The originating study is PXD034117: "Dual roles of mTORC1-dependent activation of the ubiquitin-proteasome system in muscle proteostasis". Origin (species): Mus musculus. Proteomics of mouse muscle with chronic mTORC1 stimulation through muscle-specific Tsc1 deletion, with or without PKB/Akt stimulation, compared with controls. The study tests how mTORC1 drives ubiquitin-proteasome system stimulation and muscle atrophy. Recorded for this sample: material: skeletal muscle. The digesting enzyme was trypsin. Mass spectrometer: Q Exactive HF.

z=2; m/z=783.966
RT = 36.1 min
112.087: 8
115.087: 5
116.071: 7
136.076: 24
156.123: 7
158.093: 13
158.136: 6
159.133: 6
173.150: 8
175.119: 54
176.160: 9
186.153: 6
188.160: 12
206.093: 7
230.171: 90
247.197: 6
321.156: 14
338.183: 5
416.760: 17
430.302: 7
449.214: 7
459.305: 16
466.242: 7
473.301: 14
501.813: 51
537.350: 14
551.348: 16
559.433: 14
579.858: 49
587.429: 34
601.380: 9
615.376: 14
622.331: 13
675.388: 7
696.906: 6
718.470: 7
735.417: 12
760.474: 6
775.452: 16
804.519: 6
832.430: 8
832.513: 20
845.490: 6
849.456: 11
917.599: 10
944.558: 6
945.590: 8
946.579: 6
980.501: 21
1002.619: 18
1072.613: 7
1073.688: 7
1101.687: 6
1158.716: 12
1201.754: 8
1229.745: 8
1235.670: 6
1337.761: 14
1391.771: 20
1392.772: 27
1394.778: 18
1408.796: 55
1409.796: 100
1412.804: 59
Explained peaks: 112.087 is imm(R-NH3), 136.076 is imm(Y), 158.093 is y1-NH3, 175.119 is y1, 230.171 is cleaved tag, 321.156 is y2-NH3, 338.183 is y2, 449.214 is y4-NH3, 466.242 is y4, 501.813 is b5++, 551.348 is b6++, 559.433 is a1, 579.858 is b7++, 587.429 is b1, 615.376 is b8++, 622.331 is y6, 696.906 is b9++, 718.470 is b2, 735.417 is y7, 775.452 is prec-NH3++, 804.519 is a3, 832.430 is y8-NH3, 832.513 is b3, 849.456 is y8, 917.599 is a4, 945.590 is b4, 980.501 is y9, 1002.619 is b5, 1073.688 is a6, 1101.687 is b6, 1158.716 is b7, 1201.754 is a8, 1229.745 is b8
Ranked matches:
1) [TMT6plex]-K[TMT6plex]MNLGVGAYR (firm)
Modified residues: a TMT 6/10/11-plex tag on the N-terminus and a TMT 6/10/11-plex tag on K1 | Molecular formula: C64[13C]8H121N17[15N]2O17S | Calculated mass: 1565.9118 Da | Intensity explained: 55% | Bonds covered: 9 of 9 | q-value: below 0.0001 | Source protein: Aspartate aminotransferase, mitochondrial (Got2, P05202) | Species: Mus musculus | Measured neutral mass: 1565.917 Da